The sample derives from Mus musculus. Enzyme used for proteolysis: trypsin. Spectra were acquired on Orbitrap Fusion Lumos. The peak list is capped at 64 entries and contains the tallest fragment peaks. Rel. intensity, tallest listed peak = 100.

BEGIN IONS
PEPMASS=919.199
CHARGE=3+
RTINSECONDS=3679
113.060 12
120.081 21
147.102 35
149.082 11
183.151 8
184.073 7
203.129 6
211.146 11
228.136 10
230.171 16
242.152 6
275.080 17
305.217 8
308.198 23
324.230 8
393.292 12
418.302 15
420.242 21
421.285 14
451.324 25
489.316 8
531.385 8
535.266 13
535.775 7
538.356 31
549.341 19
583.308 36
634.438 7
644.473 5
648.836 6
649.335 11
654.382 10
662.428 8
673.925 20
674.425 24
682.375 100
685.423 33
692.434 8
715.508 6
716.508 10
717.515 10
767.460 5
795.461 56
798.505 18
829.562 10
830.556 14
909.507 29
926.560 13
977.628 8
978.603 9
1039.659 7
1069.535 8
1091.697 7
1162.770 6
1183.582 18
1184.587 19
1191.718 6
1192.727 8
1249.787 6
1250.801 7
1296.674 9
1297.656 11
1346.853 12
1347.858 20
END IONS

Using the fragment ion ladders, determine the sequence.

For precursor m/z 919.199 and charge 3+: neutral mass 2754.575 Da.

The y series is read from the C-terminus and starts from water plus a proton (19.018):
y1 451.324: +432.306 = K(+304.21)
y2 538.356: +87.032 = S
y3 685.423: +147.067 = F
y4 798.505: +113.082 = L/I
y5 926.560: +128.055 = Q
y6 1039.659: +113.099 = L/I
y8 1249.787: +210.128 = possibly L/I + P
y9 1346.853: +97.066 = P
End of the y ladder to MH+: 1408.73 = an open gap

b ions, from the N-terminus, starting at a proton (1.007):
b1 420.242: +419.235 = D with the terminal +304.21
b2 583.308: +163.066 = Y
b3 682.375: +99.067 = V
b4 795.461: +113.086 = L/I
b5 909.507: +114.046 = N
b6 1069.535: +160.028 = C(+57.02)
b7 1183.582: +114.047 = N
b8 1296.674: +113.092 = L/I

Given the precursor mass, the b ion at 1296.674 and the y ion at 1346.853 break bonds that are 113.06 apart: L/I

These steps get as far as [TMTpro]-DYVLNC[Carbamidomethyl]NLLP[gap 210.128]LQLFSK[TMTpro], leaving the gaps open. Any L could be I.

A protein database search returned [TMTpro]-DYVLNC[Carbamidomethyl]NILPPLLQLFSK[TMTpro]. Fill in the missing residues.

The gap of 210.128 is PL, calculated 210.137.
Peptide mass: 2754.564 Da (calculated).

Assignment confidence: almost certain, 99%
Assigned peaks:
mz,ion
451.324,y1 +K[TMTpro]
538.356,y2 +S
685.423,y3 +F
798.505,y4 +L
926.560,y5 +Q
1039.659,y6 +L
1249.787,y8 +PL
1346.853,y9 +P
673.925,y9^2
420.242,b1 +[TMTpro]-D
583.308,b2 +Y
682.375,b3 +V
795.461,b4 +L
909.507,b5 +N
1069.535,b6 +C[Carbamidomethyl]
1183.582,b7 +N
1296.674,b8 +I
654.382,a3
767.460,a4
183.151,int(LP-CO)
211.146,int(LP)
228.136,int(LN)
242.152,int(LQ)
275.080,int(NC[Carbamidomethyl])
308.198,int(LPP)
324.230,int(ILP)
421.285,int(ILPP)
549.341,int(PPLLQ)
662.428,int(PPLLQL)
120.081,immonium F
305.217,intact tag
674.425,y9^2 isotope
1184.587,b7 isotope